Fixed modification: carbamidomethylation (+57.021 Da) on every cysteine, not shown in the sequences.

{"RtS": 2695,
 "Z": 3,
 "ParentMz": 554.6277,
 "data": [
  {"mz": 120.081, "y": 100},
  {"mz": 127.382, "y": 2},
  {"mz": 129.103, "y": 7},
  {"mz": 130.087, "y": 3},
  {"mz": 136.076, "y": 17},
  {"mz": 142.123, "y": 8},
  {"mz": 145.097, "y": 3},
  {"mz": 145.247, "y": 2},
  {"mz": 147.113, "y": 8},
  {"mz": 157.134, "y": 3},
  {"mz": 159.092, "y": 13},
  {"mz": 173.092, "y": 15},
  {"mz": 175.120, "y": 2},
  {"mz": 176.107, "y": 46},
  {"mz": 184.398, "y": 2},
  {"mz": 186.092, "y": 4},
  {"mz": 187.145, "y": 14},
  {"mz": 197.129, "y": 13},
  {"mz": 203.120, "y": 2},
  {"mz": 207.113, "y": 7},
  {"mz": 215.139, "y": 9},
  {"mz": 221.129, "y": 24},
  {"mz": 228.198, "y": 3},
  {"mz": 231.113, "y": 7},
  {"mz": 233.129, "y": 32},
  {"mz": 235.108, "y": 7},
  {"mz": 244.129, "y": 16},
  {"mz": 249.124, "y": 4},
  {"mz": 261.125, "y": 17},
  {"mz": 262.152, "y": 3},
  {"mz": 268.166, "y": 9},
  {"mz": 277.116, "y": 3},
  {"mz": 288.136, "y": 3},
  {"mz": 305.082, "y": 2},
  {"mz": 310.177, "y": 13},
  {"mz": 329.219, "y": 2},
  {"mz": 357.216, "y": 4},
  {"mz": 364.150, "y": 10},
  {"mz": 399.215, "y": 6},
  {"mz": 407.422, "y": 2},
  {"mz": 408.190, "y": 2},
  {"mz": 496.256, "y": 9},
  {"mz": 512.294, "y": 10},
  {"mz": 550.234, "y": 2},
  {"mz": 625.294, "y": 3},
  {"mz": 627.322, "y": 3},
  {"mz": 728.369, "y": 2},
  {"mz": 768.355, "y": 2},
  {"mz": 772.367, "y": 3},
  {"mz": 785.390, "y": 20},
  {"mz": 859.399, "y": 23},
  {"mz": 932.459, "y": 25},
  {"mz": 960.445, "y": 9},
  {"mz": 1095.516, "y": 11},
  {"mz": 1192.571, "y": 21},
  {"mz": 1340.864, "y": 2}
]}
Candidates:
- ITAAIPYFGTDIHSR: 99%
Mods: none
Chemical formula: C76H116N20O22
Calculated monoisotopic mass: 1660.8573 Da
Explained intensity: 60%
Backbone bonds with an ion: 12 of 14
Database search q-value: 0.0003
Protein: Dienelactone hydrolase domain-containing protein (SMACR_08901, A0A8S8ZC76)
Species: Sordaria macrospora
Precursor neutral mass: 1660.861 Da
Annotated peaks: [(120.08, "imm(F)"), (136.08, "imm(Y)"), (145.10, "int(TA-CO)"), (173.09, "int(TA)"), (175.12, "y1"), (187.15, "a2"), (197.13, "b2-H2O"), (215.14, "b2"), (233.13, "int(PY-CO)"), (244.13, "int(TAA)"), (261.13, "int(PY)"), (262.15, "y2"), (268.17, "b3-H2O"), (329.22, "a4"), (357.22, "b4"), (399.22, "y3"), (408.19, "int(PYF)"), (512.29, "y4"), (627.32, "y5"), (728.37, "y6"), (785.39, "y7"), (932.46, "y8"), (1095.52, "y9"), (1192.57, "y10")]
Another precursor seems to contribute: FTSFEWYK [z=2] - y1 147.11, b2 249.12, y2 310.18, y3 496.26, y4 625.29, y5 772.37, y6 859.40, y7 960.45

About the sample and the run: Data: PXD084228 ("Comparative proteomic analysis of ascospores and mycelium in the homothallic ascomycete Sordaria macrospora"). The analysed material came from Sordaria macrospora. Digest: trypsin. Acquisition details: instrument Q Exactive HF, fragmentation HCD.